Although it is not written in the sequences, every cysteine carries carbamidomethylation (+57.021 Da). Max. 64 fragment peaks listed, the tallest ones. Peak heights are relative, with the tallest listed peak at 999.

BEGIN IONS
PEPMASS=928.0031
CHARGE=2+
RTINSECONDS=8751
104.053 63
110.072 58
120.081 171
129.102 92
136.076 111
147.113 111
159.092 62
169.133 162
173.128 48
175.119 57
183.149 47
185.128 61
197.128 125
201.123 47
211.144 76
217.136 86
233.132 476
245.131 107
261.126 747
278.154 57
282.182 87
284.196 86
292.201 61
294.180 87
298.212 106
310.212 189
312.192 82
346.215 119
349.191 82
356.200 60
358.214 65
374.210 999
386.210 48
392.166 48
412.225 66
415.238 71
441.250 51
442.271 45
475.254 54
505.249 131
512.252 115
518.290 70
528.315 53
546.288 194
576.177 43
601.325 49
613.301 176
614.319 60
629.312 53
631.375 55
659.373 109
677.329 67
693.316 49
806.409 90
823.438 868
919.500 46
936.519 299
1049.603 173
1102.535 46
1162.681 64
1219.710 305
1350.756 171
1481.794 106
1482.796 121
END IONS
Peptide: M[Oxidation]LLMMGLLLPLTYAMK, probability 99%
Molecular formula: C85H147N17O20S4; Calculated mass: 1853.9891 Da; Mass error: +1.4 ppm; Bonds covered: 13 of 15; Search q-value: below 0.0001; Protein match: Cytochrome c1, heme protein, mitochondrial (Cyc1, Q9D0M3); Residues: 292-307; Taxon: Mus musculus; Observed mass: 1853.992 Da; Residues the ladder does not order: M1-L2, P10-L11
Fragment assignments: 374.210 is b3, 823.438 is y7, 261.126 is b2, 233.132 is a2, 1219.710 is y11, 936.519 is y8, 546.288 is int. PLTYA, 310.212 is b3-CH4SO, 613.301 is y5, 1049.603 is y9, 1350.756 is y12, 505.249 is b4, 197.128 is b2-CH4SO, 1482.796 is y13 M+1, 346.215 is a3, 512.252 is y4, 136.076 is Imm-Y, 147.113 is y1, 245.131 is int. LM, 1481.794 is y13, 129.102 is y1-H2O, 806.409 is b7, 294.180 is int. PLT-H2O, 284.196 is int. GLL, 217.136 is int. LM-CO, 312.192 is int. PLT, 349.191 is y3, 211.144 is int. LP, 415.238 is int. MGLL, 677.329 is int. PLTYAM, 358.214 is int. LLM, 1162.681 is y10, 104.053 is Imm-M, 356.200 is b3-H2O, 278.154 is y2, 475.254 is int. PLTY, 629.312 is b6-CH4SO, 441.250 is b4-CH4SO, 693.316 is b6, 183.149 is int. LP-CO

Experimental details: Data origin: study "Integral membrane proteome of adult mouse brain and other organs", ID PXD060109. Taxonomy: Mus musculus. Sample details: genotype: wild type; material: kidney; extract: integral membrane fraction (carbonate-extracted); time: adult. The enzyme used for digestion was trypsin.